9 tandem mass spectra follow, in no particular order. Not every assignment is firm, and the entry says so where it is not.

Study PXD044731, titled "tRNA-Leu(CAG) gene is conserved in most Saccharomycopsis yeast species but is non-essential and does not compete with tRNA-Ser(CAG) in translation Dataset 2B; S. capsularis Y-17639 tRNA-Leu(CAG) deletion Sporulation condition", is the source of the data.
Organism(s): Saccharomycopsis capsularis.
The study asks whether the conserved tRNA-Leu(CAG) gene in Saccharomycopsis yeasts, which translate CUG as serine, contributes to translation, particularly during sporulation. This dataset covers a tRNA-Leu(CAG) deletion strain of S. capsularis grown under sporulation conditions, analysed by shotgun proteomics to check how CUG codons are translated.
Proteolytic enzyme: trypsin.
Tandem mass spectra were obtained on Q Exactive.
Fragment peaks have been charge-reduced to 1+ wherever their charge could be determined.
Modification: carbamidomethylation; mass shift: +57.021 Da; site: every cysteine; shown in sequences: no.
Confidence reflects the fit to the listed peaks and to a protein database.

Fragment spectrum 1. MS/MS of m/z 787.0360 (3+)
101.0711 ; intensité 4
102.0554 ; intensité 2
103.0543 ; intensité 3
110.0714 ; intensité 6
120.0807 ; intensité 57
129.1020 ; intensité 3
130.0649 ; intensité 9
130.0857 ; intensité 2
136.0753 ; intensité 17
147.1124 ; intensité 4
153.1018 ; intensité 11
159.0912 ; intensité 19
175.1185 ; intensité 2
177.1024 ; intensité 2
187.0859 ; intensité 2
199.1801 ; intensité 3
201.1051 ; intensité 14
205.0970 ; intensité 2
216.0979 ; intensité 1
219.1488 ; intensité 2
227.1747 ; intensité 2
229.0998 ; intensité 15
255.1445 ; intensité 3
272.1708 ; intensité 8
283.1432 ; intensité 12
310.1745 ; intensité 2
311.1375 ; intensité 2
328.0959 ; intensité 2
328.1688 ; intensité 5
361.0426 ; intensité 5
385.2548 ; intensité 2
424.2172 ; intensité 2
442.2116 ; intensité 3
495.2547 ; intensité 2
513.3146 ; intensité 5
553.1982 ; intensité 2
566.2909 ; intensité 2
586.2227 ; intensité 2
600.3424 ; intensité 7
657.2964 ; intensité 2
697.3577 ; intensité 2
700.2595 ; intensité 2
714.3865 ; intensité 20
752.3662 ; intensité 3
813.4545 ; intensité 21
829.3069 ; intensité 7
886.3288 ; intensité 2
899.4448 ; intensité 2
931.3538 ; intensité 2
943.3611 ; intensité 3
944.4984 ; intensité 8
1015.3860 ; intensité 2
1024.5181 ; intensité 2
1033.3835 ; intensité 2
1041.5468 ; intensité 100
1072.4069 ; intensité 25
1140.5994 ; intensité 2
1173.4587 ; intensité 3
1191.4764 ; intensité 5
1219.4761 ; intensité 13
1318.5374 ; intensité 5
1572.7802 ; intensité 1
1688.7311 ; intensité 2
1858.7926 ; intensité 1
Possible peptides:
1. FEHGDGGEWGFVPMVNSGAIPR, 0.99
Formula: C106H151N29O31S; Calculated monoisotopic mass: 2358.0852 Da; Order not shown by the fragments: F1-D5, G18-A19
Interpreted peaks: 102.0554 imm. E, 110.0714 imm. H, 120.0807 imm. F, 159.0912 imm. W, 175.1185 y1, 177.1024 internal GF-CO, 201.1051 internal PM-CO, 205.0970 internal GF, 216.0979 internal SGA, 229.0998 internal PM, 255.1445 y2-NH3, 272.1708 y2, 328.1688 internal VPM, 385.2548 y3, 442.2116 internal PMVN, 513.3146 y5, 586.2227 b5, 600.3424 y6, 697.3577 y7-NH3, 700.2595 b7, 714.3865 y7, 813.4545 y8, 829.3069 b8, 944.4984 y9, 1015.3860 b9, 1024.5181 y10-NH3, 1041.5468 y10, 1072.4069 b10, 1191.4764 a11, 1219.4761 b11, 1318.5374 b12

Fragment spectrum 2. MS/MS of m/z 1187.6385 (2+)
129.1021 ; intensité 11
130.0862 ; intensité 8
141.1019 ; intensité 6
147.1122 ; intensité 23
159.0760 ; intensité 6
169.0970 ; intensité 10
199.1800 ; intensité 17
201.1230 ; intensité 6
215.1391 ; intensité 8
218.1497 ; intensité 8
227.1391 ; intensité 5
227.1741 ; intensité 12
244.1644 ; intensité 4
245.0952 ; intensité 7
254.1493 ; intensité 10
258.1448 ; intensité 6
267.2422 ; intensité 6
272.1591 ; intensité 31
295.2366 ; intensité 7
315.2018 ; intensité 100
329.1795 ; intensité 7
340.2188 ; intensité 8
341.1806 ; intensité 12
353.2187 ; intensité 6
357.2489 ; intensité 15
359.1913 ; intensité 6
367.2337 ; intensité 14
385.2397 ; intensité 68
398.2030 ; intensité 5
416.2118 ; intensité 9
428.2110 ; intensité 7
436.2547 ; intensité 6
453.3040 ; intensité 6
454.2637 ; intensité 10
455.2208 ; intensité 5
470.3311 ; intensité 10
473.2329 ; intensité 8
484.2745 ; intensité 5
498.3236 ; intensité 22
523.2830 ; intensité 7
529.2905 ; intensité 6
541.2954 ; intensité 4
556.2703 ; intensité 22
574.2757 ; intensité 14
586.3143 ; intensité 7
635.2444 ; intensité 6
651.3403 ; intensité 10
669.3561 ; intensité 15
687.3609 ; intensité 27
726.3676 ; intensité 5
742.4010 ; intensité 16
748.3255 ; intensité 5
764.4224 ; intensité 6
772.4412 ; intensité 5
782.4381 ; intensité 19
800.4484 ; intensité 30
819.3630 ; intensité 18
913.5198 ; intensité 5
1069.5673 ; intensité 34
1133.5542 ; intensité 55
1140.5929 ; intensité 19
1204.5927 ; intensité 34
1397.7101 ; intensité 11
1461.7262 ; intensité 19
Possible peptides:
1. IITGLSSGALASVAPMFGGELSPAK, 0.90
Formula: C106H176N26O33S; Calculated monoisotopic mass: 2373.2614 Da; Order not shown by the fragments: T3-G4, S6-A9, A11-V13, P15-S22
Interpreted peaks: 129.1021 y1-H2O, 130.0862 y1-NH3, 141.1019 internal AP-CO, 147.1122 y1, 159.0760 internal TG, 169.0970 internal AP, 199.1800 a2, 201.1230 y2-NH3, 215.1391 internal IT, 218.1497 y2, 227.1741 b2, 254.1493 internal ITG-H2O, 258.1448 internal GLS, 272.1591 internal ITG, 315.2018 y3, 329.1795 internal SGAL, 357.2489 a4, 359.1913 internal TGLS, 367.2337 b4-H2O, 385.2397 b4, 470.3311 a5, 498.3236 b5, 782.4381 b9-H2O, 800.4484 b9, 913.5198 b10, 1133.5542 y11, 1204.5927 y12, 1461.7262 y15

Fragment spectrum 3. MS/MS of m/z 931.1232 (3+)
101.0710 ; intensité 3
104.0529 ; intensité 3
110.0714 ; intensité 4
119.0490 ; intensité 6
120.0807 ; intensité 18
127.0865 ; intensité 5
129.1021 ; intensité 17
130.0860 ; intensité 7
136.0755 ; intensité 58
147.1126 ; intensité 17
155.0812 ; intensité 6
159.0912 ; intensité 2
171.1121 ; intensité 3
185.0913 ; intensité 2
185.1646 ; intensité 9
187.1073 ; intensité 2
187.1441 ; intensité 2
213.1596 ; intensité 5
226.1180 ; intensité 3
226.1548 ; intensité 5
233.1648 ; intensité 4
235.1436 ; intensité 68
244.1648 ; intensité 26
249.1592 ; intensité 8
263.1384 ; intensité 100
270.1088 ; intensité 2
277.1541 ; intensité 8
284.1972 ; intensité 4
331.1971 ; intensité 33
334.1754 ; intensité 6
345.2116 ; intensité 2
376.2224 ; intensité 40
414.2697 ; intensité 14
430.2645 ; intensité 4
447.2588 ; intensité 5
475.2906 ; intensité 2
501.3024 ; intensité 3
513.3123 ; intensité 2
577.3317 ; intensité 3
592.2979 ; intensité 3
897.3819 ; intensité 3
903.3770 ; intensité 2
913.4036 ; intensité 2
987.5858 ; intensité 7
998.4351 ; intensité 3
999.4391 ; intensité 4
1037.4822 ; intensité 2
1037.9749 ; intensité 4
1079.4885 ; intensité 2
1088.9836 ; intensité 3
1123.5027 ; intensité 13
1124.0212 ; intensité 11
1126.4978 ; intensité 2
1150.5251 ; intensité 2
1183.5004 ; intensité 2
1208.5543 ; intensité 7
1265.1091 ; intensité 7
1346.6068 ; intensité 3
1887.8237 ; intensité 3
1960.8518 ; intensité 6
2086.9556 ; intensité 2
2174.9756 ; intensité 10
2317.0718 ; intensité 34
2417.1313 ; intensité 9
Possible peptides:
1. VFLVAATLRPETM(+15.99)YGQTCCFVSPK, 0.90
Formula: C124H195N31O36S3; Calculated monoisotopic mass: 2790.3543 Da; Order not shown by the fragments: V1-G15
Interpreted peaks: 101.0710 imm. Q, 104.0529 imm. M, 120.0807 imm. F, 129.1021 y1-H2O, 130.0860 y1-NH3, 136.0755 imm. Y, 147.1126 y1, 226.1548 y2-H2O, 244.1648 y2, 284.1972 internal LVA, 331.1971 y3, 334.1754 internal FVS, 430.2645 y4, 577.3317 y5, 897.3819 y7, 998.4351 y8, 999.4391 y8 isotope, 1126.4978 y9

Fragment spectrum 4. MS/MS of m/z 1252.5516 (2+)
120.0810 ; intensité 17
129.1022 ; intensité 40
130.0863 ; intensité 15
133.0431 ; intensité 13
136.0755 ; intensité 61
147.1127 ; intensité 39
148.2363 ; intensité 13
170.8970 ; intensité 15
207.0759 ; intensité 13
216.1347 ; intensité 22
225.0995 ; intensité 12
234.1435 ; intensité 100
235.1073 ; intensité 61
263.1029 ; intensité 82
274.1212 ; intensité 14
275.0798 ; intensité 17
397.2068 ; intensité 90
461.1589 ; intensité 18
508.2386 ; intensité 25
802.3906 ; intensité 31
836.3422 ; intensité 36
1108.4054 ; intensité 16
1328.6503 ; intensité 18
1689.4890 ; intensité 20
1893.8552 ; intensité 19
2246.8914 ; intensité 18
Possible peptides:
1. DFICNWLGNHGWSDYLEYSK, 0.90
Formula: C115H154N28O34S; Calculated monoisotopic mass: 2503.0903 Da; Order not shown by the fragments: D1-F2, I3-W6, L7-D14, Y15-E17
Interpreted peaks: 120.0810 imm. F, 129.1022 y1-H2O, 130.0863 y1-NH3, 133.0431 imm. C(cam), 136.0755 imm. Y, 147.1127 y1, 216.1347 y2-H2O, 234.1435 y2, 235.1073 a2, 263.1029 b2, 274.1212 internal IC, 275.0798 internal CN, 397.2068 y3, 461.1589 internal CNW, 508.2386 y4-H2O, 802.3906 y6, 836.3422 b6

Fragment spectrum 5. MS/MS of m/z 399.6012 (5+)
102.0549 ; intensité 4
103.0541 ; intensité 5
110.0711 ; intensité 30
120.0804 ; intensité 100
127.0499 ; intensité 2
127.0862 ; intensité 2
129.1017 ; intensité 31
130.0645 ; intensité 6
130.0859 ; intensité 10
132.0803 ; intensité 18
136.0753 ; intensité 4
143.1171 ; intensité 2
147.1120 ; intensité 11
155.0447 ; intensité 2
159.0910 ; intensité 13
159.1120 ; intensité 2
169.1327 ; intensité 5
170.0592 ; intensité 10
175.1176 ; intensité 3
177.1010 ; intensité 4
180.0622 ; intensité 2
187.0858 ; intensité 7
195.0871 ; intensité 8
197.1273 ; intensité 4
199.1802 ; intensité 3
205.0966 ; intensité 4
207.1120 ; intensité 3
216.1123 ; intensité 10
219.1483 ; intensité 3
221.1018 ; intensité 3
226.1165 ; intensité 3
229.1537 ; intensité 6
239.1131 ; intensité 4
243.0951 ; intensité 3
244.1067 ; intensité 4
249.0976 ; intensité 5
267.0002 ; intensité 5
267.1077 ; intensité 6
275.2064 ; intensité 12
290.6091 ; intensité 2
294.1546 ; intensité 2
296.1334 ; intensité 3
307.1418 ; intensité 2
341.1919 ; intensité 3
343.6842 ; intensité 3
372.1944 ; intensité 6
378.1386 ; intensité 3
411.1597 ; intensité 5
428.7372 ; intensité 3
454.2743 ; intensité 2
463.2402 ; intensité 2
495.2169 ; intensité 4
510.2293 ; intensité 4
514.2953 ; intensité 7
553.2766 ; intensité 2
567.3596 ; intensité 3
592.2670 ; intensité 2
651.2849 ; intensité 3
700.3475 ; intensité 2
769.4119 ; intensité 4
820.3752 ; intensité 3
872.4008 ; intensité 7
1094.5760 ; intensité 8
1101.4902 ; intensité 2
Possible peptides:
1. FGWDTHGVPVEHEIDKK, 0.90
Formula: C91H132N24O27; Calculated monoisotopic mass: 1992.9694 Da; Order not shown by the fragments: F1-G2, W3-T5, H6-V8, P9-E11, H12-D15
Interpreted peaks: 102.0549 imm. E, 110.0711 imm. H, 120.0804 imm. F, 129.1017 y1-H2O, 130.0859 y1-NH3, 147.1120 y1, 159.0910 imm. W, 169.1327 internal VP-CO, 177.1010 a2, 187.0858 b2-H2O, 195.0871 internal HG, 197.1273 internal VP, 205.0966 b2, 216.1123 internal GW-CO, 221.1018 internal TH-H2O, 239.1131 internal TH, 244.1067 internal GW, 249.0976 internal EH-H2O, 267.1077 internal EH, 275.2064 y2, 294.1546 internal HGV, 296.1334 internal THG, 411.1597 internal DTHG, 463.2402 y12^3, 495.2169 internal VEHE, 592.2670 internal PVEHE, 769.4119 y6, 1094.5760 y9

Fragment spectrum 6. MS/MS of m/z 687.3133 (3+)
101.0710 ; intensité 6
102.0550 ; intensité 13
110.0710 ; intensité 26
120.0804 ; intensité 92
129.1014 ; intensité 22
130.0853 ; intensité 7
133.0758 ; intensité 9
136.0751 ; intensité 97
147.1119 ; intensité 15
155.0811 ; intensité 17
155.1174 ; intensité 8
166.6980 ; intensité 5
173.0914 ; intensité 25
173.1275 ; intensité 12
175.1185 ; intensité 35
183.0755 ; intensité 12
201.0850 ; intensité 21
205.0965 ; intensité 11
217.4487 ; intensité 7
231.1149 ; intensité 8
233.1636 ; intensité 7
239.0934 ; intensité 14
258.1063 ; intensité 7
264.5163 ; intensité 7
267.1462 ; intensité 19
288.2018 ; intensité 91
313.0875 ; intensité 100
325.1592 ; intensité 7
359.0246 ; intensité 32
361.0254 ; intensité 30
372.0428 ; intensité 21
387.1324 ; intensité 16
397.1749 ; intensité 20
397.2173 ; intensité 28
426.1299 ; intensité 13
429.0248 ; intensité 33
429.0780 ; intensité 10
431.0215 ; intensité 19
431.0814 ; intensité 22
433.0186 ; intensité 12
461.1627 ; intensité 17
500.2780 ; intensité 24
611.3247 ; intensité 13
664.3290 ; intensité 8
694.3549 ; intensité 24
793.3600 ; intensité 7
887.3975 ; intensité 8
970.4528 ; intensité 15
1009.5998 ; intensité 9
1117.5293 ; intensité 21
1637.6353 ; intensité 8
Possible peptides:
1. EAYDM(+15.99)FGIFFEGHPDLR, 0.90
Formula: C95H130N22O28S; Calculated monoisotopic mass: 2058.9146 Da; Order not shown by the fragments: E1-A2, Y3-I8, F10-E11, G12-H13, P14-D15
Interpreted peaks: 102.0550 a1, 110.0710 imm. H, 120.0804 imm. F, 136.0751 imm. Y, 173.0914 a2, 175.1185 y1, 183.0755 b2-H2O, 201.0850 b2, 205.0965 internal FG, 288.2018 y2, 426.1299 internal YDM(+15.99), 461.1627 b4-H2O, 500.2780 y4, 694.3549 y6, 970.4528 y8, 1117.5293 y9

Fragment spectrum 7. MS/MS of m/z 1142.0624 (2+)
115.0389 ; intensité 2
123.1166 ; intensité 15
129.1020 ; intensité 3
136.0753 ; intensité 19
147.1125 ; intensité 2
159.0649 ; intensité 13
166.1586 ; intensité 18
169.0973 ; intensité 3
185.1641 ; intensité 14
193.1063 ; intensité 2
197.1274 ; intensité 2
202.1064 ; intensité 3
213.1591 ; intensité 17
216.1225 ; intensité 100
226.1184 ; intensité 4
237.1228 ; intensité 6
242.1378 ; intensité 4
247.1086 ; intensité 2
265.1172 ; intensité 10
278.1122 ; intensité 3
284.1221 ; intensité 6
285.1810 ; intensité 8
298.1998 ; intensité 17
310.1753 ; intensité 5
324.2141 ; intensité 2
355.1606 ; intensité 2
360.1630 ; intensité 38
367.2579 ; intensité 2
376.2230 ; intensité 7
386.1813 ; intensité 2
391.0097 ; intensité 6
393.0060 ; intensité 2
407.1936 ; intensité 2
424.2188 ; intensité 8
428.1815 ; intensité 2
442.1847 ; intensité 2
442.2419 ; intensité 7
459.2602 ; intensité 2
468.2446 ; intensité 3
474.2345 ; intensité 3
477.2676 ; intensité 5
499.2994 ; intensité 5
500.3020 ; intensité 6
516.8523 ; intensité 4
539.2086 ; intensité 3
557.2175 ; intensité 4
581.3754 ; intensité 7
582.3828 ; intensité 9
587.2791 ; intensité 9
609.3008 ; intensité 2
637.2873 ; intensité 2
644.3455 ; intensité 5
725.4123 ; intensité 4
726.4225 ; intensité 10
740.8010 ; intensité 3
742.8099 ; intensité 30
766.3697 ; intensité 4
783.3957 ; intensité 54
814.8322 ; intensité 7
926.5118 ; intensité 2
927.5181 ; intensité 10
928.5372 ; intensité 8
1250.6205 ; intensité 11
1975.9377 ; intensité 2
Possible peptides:
1. LVYTPEDGSAPQEIPVYNYK, 0.90
Formula: C105H155N23O34; Calculated monoisotopic mass: 2282.1107 Da; Order not shown by the fragments: L1-V2, P5-A10, P11-I14, P15-V16
Interpreted peaks: 129.1020 y1-H2O, 136.0753 imm. Y, 147.1125 y1, 185.1641 a2, 213.1591 b2, 310.1753 y2, 355.1606 internal PQE, 376.2230 b3, 407.1936 y3-NH3, 424.2188 y3, 459.2602 b4-H2O, 468.2446 internal PQEI, 474.2345 internal PVYN, 477.2676 b4, 557.2175 internal PEDGSA, 587.2791 y4, 766.3697 y6-NH3, 783.3957 y6, 1250.6205 y10

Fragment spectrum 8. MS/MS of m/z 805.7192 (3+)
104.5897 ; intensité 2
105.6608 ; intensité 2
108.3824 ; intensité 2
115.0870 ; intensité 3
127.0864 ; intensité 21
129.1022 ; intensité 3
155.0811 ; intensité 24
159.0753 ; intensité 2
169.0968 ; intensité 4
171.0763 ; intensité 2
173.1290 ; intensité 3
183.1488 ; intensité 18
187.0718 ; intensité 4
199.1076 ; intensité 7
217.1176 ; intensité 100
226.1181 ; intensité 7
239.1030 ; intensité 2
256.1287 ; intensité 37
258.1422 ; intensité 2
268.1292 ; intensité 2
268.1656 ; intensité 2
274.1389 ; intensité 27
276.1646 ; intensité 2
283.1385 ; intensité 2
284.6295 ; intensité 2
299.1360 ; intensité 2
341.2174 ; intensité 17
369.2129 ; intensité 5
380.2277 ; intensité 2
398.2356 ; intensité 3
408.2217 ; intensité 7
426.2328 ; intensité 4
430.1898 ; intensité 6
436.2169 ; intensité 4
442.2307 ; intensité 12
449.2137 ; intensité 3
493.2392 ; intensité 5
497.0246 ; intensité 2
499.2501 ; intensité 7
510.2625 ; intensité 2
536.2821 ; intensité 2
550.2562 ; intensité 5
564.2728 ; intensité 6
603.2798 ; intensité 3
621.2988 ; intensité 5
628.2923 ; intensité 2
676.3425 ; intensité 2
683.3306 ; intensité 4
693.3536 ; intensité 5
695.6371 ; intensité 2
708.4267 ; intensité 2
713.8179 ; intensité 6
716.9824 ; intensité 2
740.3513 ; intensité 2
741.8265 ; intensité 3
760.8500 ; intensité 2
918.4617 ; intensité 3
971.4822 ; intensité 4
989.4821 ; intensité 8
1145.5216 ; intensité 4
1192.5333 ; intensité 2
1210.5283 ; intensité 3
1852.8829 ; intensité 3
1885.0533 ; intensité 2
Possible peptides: none found

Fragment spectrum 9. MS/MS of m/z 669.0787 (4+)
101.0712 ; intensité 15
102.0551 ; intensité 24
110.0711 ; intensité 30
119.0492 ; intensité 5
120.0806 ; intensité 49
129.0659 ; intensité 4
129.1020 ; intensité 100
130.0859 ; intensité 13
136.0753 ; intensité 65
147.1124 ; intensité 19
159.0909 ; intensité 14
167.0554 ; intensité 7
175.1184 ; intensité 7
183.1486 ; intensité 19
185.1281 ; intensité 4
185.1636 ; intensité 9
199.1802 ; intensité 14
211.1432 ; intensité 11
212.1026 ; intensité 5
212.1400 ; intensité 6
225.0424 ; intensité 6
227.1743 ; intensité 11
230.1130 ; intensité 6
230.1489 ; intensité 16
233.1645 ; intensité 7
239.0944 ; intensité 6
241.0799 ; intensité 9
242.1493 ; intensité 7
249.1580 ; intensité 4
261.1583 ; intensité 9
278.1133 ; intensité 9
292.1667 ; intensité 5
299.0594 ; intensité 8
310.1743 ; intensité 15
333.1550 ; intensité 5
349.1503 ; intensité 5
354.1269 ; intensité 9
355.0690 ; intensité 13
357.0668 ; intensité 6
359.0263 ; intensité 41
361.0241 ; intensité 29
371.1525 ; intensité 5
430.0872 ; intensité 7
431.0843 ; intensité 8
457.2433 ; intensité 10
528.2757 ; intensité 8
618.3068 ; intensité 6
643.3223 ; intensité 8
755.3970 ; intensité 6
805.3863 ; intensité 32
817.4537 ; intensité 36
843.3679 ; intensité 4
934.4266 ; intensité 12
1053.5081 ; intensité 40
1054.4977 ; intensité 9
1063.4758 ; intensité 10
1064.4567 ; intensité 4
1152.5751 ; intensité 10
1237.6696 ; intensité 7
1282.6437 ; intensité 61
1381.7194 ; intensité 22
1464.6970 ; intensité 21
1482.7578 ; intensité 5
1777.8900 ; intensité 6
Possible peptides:
1. TKPLWSRNPSEVTQDEYNAFYK, 0.90
Formula: C121H177N31O38; Calculated monoisotopic mass: 2672.2871 Da; Order not shown by the fragments: T1-K2, P3-D15, Y17-N18
Interpreted peaks: 101.0712 imm. Q, 102.0551 imm. E, 120.0806 imm. F, 129.1020 y1-H2O, 130.0859 y1-NH3, 136.0753 imm. Y, 147.1124 y1, 159.0909 imm. W, 212.1400 b2-H2O, 230.1489 b2, 292.1667 y2-H2O, 310.1743 y2, 333.1550 internal NAF, 349.1503 internal YNA, 457.2433 y3, 528.2757 y4, 805.3863 y6, 934.4266 y7